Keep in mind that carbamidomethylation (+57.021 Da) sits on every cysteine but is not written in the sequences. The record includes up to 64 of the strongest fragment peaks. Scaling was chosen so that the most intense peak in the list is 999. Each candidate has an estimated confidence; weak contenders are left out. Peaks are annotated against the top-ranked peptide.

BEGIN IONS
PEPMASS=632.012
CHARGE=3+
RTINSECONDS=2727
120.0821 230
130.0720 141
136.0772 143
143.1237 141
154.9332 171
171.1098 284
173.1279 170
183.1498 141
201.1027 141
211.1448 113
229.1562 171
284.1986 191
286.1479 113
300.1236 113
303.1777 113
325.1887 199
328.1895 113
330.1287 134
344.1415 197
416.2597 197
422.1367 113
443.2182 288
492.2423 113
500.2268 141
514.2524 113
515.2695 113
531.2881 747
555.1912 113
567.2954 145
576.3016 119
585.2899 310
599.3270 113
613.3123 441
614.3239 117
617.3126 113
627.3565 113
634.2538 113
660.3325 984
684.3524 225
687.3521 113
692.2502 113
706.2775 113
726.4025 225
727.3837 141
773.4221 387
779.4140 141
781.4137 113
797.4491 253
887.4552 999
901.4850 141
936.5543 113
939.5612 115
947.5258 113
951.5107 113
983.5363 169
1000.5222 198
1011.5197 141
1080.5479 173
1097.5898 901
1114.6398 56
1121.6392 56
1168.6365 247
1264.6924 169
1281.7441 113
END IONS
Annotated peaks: 303.18 -> y3+ | 416.26 -> y4+ | 531.29 -> y5+ | 660.33 -> y6+ | 773.42 -> y7+ | 887.46 -> y8+ | 1000.52 -> y9+ | 1097.59 -> y10+ | 1168.64 -> y11+ | 171.11 -> b2+ | 284.20 -> b3+ | 514.25 -> b5+ | 613.31 -> b6+ | 726.40 -> b7+ | 797.45 -> b8+ | 1121.64 -> b11+ | 286.15 -> y3-NH3+ | 1080.55 -> y10-NH3+ | 576.30 -> y11-NH3++ | 1264.69 -> y12-NH3+ | 183.15 -> internal PL-CO | 211.14 -> internal PL | 325.19 -> internal PLN | 328.19 -> internal VID | 330.13 -> internal DDV
Top candidate: AVIDDVLAPLNLEDIAGR 0.99
Modifications: none; Molecular formula: C83H140N22O28; Calculated mass: 1893.0207 Da; Share of listed intensity explained: 58%; Backbone bonds with an ion: 13 of 17; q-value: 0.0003

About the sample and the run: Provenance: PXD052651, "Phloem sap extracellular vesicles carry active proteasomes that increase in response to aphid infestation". The sample was obtained from Cucumis melo var. momordica. Experimental condition: material: phloem sap extracellular vesicles. Proteolysis: trypsin. Which instrument? TripleTOF 5600.